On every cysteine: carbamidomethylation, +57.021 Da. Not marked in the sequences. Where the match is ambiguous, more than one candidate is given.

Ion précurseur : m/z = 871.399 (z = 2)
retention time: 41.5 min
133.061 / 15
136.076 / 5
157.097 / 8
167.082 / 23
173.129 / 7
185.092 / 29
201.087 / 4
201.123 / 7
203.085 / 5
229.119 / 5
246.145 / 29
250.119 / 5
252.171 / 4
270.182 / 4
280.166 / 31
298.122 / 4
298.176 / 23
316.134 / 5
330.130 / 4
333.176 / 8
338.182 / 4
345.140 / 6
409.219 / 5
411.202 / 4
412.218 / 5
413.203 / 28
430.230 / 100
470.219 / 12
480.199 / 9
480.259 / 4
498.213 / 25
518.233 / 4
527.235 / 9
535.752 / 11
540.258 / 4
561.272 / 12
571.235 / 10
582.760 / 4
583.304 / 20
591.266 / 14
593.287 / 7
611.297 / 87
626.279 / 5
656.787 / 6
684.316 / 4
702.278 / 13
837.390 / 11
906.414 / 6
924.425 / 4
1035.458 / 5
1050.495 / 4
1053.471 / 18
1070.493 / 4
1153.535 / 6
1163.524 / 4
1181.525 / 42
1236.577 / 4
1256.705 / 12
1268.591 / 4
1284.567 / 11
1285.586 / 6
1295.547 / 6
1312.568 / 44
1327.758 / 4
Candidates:
1. MAASHLPESEQMPSLN	99%
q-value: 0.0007
Neutral mass: 1740.783 Da
Specificity: one end was not made by the enzyme
Residues whose order the peaks leave open: M1-A2, A3-H5, P7-E8
Annotation:
430.230  y4
611.297  b6
1312.568  b12
1181.525  b11
280.166  internal-PSL-H2O
246.145  y2
185.092  internal-PS
413.203  y4-NH3
498.213  b5
298.176  internal-PSL
167.082  internal-PS-H2O
583.304  a6
1053.471  b10
133.061  y1
591.266  b11²⁺
702.278  internal-PESEQM
561.272  y5
470.219  a5
837.390  b8
1284.567  a12
571.235  internal-PESEQ
480.199  b5-H2O
527.235  b10²⁺
157.097  internal-PS-CO
333.176  y3
593.287  b6-H2O
201.123  internal-SL
173.129  internal-SL-CO
1153.535  a11
656.787  b12²⁺
906.414  b9-H2O
345.140  internal-SEQ
1295.547  b12-NH3
229.119  y2-NH3
203.085  b2
316.134  internal-MPS
412.218  y4-H2O
1035.458  b10-H2O
409.219  internal-ASHL
518.233  b10-H2O²⁺
582.760  b11-NH3²⁺
338.182  internal-SHL
298.122  internal-MPS-H2O
1163.524  b11-H2O
924.425  b9

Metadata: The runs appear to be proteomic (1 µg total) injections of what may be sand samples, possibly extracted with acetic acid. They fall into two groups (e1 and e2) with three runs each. Digestion of the proteins employed trypsin. These are HCD spectra.